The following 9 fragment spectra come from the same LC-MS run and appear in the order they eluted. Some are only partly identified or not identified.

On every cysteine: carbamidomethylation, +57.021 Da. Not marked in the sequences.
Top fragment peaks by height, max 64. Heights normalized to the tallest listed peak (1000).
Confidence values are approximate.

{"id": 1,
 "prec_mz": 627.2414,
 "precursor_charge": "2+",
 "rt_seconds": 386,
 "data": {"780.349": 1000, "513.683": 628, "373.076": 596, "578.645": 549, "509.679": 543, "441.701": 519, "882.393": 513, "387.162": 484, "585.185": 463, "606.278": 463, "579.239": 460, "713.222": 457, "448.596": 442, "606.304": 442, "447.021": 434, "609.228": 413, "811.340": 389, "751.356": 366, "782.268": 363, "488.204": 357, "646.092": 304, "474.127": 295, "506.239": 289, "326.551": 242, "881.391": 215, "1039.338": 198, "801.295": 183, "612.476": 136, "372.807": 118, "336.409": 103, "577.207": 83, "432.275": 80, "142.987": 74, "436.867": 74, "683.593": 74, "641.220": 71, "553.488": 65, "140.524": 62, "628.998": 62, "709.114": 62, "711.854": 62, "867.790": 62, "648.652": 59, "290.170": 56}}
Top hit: Y[Phospho]ETSSTSAGDR (prob. 90%)
Matched intensity: 23%
Ion assignments:
b2: 373.076
b3: 474.127
y5-NH3: 488.204
y6: 606.278
y8: 780.349
y9: 881.391

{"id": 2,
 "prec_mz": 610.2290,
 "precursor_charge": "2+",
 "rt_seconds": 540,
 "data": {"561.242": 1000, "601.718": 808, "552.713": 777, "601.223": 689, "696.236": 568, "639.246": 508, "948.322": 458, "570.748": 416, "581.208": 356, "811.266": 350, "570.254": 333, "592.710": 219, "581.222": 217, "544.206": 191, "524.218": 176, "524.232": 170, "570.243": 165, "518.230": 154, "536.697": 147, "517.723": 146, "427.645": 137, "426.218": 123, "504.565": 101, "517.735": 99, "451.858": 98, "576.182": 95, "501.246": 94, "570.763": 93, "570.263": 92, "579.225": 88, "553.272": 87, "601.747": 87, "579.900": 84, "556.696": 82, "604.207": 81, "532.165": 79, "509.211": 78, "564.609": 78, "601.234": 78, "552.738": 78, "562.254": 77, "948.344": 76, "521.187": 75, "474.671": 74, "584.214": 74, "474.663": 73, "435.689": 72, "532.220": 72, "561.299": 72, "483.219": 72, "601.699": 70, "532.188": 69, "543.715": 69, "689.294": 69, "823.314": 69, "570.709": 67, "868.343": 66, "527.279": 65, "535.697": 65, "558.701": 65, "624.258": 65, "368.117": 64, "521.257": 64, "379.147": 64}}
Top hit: DRHDDY[Phospho]YR (prob. 50%); else DRHDDYY[Phospho]R (prob. 50%)
Ion assignments for the leading candidate:
int. HDD: 368.117
y6++: 474.663
b4: 524.218
y7++: 552.713
parent-H3PO4++: 561.242
y3: 581.208
parent-H2O++: 601.223
parent-NH3++: 601.718
b5: 639.246
y4: 696.236
y5: 811.266
y6: 948.322

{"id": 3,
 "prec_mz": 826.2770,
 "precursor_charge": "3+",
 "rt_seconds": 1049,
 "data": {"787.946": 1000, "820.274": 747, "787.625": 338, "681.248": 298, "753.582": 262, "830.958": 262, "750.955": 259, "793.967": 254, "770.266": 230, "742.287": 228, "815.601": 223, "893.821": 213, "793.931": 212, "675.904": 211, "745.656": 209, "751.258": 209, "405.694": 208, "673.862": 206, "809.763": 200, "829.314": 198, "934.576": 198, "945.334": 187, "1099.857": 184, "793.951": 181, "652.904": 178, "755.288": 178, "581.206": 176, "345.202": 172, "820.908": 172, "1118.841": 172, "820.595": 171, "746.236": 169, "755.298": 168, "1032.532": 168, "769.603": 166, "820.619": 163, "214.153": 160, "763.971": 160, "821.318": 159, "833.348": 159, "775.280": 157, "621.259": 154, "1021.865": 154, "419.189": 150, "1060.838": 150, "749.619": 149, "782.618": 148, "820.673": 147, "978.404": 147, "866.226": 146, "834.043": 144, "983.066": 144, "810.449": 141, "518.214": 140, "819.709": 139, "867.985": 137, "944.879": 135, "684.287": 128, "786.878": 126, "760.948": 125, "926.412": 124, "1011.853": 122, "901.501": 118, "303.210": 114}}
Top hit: QIDS[Phospho]S[Phospho]EEDDDEEDYDNDKR (prob. 55%); else QIDSS[Phospho]EEDDDEEDY[Phospho]DNDKR (prob. 15%); else QIDS[Phospho]SEEDDDEEDY[Phospho]DNDKR (prob. 15%)
Ion assignments for the leading candidate:
a2: 214.153
y2: 303.210
y6++: 405.694
parent-H2O+++: 820.274
parent-NH3+++: 820.595
y13++: 829.314
y14++: 893.821
y16-H3PO4++: 1011.853
y16++: 1060.838

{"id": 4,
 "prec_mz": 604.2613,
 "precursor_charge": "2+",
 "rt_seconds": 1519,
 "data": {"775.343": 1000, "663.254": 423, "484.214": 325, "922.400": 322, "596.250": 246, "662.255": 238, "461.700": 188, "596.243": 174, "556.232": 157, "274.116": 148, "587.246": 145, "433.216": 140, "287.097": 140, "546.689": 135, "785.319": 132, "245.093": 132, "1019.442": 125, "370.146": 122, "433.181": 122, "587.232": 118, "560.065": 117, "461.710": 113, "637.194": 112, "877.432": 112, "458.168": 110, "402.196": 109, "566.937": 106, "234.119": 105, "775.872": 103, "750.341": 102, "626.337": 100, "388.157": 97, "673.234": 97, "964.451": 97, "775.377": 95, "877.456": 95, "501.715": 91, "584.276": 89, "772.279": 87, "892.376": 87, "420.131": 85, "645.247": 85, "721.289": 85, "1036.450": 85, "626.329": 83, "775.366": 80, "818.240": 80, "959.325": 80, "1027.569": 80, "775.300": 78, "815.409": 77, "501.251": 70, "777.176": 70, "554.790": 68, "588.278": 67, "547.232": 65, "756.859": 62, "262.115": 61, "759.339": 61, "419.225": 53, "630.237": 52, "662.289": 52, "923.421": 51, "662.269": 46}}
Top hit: GNNFLY[Phospho]TNGK (prob. 99%)
Matched intensity: 29%
Ion assignments:
y4-NH3: 402.196
y4: 419.225
b4: 433.181
int. LY[Phospho]T: 458.168
y7++: 461.710
y5: 662.255
b6-NH3: 772.279
y6: 775.343
y7: 922.400
y8-NH3: 1019.442
y8: 1036.450

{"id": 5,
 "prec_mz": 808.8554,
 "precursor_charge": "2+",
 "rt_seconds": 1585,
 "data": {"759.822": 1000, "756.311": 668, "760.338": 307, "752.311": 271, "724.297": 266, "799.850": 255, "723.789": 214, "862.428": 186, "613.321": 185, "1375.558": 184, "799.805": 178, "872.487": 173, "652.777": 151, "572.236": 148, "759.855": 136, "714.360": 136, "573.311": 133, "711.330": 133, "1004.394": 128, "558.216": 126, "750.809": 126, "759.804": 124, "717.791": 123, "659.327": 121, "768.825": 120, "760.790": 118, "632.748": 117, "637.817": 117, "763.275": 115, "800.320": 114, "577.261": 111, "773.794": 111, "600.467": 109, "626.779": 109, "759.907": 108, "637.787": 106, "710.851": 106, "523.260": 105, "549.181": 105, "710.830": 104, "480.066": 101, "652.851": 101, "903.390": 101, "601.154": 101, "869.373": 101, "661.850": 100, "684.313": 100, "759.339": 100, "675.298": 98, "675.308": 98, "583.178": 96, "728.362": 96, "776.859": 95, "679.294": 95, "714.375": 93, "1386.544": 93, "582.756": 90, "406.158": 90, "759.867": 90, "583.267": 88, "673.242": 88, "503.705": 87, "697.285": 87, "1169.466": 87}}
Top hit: LQLEETM[Oxidation]PSPY[Phospho]GR (prob. 70%); else LQLEETM[Oxidation]PS[Phospho]PYGR (prob. 20%)
Ion assignments for the leading candidate:
y9-H2O++: 558.216
b5: 613.321
b6: 714.360
y12++: 752.311
y6: 756.311
parent-H3PO4++: 759.867
parent-CH4SO++: 776.859
parent-H2O++: 799.850
y8: 1004.394
y11: 1375.558

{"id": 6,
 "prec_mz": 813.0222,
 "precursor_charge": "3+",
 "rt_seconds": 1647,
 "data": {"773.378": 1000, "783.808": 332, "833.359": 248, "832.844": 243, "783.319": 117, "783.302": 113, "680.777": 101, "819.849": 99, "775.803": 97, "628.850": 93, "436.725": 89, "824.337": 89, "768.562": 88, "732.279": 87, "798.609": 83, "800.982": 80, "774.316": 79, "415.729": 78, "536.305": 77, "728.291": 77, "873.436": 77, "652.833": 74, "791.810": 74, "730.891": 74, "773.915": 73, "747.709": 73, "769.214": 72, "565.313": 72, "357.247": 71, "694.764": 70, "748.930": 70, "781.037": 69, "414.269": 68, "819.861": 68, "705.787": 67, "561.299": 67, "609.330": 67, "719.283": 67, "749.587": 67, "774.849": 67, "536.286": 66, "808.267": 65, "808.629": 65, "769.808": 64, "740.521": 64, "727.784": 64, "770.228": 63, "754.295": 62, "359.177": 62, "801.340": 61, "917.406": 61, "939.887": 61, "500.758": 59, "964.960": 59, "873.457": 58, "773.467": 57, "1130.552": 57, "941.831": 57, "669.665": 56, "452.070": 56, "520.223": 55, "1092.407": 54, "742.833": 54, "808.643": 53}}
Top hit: S[Phospho]GERPVTAGEEDEQVPDSIDAR (prob. 45%); else SGERPVT[Phospho]AGEEDEQVPDSIDAR (prob. 10%); else none of these (prob. 45%)
Ion assignments for the leading candidate:
y8++: 436.725
y9++: 500.758
y5: 561.299
b13++: 719.283
y13-H2O++: 742.833
y7: 773.378
b14-H2O++: 774.316
b14++: 783.302
b15-NH3++: 824.337
b15++: 832.844

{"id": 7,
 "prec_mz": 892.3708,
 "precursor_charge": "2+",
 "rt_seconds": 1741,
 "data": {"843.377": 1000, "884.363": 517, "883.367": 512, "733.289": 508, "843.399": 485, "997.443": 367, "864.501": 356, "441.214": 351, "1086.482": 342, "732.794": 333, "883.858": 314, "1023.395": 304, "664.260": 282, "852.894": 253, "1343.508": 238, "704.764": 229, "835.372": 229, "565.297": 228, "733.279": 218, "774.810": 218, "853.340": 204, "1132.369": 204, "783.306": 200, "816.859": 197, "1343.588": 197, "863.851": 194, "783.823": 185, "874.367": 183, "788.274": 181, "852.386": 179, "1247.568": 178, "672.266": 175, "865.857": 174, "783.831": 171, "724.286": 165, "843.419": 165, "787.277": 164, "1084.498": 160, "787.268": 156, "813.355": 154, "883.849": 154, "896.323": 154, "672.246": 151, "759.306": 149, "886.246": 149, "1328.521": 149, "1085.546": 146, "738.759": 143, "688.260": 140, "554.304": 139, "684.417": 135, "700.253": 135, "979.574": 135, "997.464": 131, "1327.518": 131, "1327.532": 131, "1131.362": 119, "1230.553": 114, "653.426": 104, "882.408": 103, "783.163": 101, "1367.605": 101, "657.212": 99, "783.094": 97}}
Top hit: AFTHY[Phospho]STY[Phospho]VLHER (prob. 99%)
Matched intensity: 39%
Ion assignments:
y3: 441.214
y4: 554.304
y9++: 664.260
b10++: 672.266
b5: 700.253
y10-NH3++: 724.286
y10++: 732.794
y10++ isotope: 733.289
y11-NH3++: 774.810
y11++: 783.306
b6: 787.277
parent-H3PO4++: 843.377
parent-H2O++: 883.367
parent-NH3++: 883.849
y7: 997.443
y8: 1084.498
b8: 1131.362
y9: 1327.518
y9 isotope: 1328.521
b10: 1343.508

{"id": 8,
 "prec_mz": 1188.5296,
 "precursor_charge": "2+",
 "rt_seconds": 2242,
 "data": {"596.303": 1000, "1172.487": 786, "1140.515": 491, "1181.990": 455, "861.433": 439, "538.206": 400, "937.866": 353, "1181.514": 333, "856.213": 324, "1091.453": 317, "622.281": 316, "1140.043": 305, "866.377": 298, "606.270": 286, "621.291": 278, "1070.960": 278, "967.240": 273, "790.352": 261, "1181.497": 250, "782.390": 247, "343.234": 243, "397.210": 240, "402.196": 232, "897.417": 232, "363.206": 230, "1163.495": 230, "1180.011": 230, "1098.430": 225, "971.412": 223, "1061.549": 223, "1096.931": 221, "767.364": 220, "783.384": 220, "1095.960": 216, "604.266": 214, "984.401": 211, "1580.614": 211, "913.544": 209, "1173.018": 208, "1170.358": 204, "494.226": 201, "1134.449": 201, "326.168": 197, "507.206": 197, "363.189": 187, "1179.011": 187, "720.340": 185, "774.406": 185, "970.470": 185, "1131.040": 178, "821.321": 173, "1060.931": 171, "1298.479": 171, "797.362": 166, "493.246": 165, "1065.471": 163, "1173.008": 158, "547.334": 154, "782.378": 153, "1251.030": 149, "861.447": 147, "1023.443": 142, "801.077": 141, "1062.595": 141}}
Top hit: EVATEEFNS[Phospho]DISLSDNTTPVK (prob. 55%); else none of these (prob. 45%)
Ion assignments:
y3: 343.234
y7: 774.406
y8: 861.433
y10: 1061.549
y19-H2O++: 1065.471
parent-NH3++: 1180.011
b11-NH3: 1298.479

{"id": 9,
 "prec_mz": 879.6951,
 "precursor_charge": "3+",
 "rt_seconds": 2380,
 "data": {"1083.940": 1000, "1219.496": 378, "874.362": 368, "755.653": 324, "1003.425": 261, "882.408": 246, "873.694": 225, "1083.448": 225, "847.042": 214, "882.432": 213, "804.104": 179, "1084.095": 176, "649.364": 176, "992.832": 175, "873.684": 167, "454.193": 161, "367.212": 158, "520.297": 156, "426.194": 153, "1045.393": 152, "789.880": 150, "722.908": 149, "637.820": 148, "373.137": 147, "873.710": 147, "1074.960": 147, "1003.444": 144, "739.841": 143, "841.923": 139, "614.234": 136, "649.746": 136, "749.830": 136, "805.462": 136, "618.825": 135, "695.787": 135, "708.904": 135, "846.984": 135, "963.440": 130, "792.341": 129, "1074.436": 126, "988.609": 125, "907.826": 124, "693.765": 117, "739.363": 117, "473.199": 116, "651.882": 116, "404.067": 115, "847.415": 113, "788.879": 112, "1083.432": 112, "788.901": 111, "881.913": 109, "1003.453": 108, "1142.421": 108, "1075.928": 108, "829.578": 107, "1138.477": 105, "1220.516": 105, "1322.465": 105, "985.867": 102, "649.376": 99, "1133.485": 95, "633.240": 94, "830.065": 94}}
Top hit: EAGDVCY[Phospho]ADVY[Phospho]RDGTGVVEFVR (prob. 90%)
Matched intensity: 20%
Ion assignments:
b4: 373.137
b5-H2O: 454.193
b6-H2O: 614.234
y5: 649.364
y13++: 788.879
y7: 805.462
parent-H3PO4+++: 847.042
parent-H2O+++: 873.694
y15++: 881.913
b17-H2O++: 985.867
y16++: 1003.425
y17-H2O++: 1074.436
y17++: 1083.448

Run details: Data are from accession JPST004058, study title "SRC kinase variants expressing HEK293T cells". Organism(s): Homo sapiens. Experimental condition: strain: HEK293T; material: cell lysate; extract: TiO2 phosphopeptide enrichment. The proteins had been digested by trypsin.